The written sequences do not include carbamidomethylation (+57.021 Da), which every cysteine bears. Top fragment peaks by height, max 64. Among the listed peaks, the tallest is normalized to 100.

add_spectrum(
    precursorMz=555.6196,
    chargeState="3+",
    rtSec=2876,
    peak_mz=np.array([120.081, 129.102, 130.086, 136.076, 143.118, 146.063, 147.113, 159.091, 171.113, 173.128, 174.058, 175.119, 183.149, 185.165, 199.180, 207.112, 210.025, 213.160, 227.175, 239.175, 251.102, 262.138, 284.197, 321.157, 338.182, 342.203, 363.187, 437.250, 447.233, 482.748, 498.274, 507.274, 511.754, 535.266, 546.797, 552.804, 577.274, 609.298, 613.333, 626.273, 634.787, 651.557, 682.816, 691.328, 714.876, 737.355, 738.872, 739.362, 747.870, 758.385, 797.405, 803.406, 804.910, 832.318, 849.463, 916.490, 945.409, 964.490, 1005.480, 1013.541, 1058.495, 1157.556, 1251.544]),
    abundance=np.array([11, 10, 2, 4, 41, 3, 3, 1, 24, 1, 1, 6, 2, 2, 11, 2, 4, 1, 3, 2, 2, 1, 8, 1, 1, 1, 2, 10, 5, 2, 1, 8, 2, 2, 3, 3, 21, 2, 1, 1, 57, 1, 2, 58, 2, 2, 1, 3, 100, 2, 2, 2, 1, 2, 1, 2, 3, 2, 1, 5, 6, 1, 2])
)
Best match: AVLIDMERQGDVYR
Probability: 99%
Modified residues: none; Bond coverage: 12 of 13; Organism: Homo sapiens; Neutral mass: 1663.837 Da; Order not fixed by the main ion series: G10-D11
Ion assignments:
136.08 Y immonium
143.12 a2
171.11 b2
175.12 y1
185.17 internal VL-CO
199.18 internal LI-CO
213.16 internal VL
227.18 internal LI
284.20 b3
321.16 y2-NH3
338.18 y2
342.20 internal LID
437.25 y3
447.23 y7^2
511.75 y8^2
577.27 y9^2
609.30 y5
626.27 y10-NH3^2
634.79 y10^2
682.82 y11-NH3^2
691.33 y11^2
737.36 y6
738.87 y12-H2O^2
739.36 y12-NH3^2
747.87 y12^2
797.41 y13^2
1005.48 y8-NH3
1251.54 y10-NH3

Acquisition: The sample analysed here came from Homo sapiens. Experimental condition: strain: HEK-293T; material: cells. For digestion, trypsin was used. Data were collected with HCD fragmentation on Q Exactive.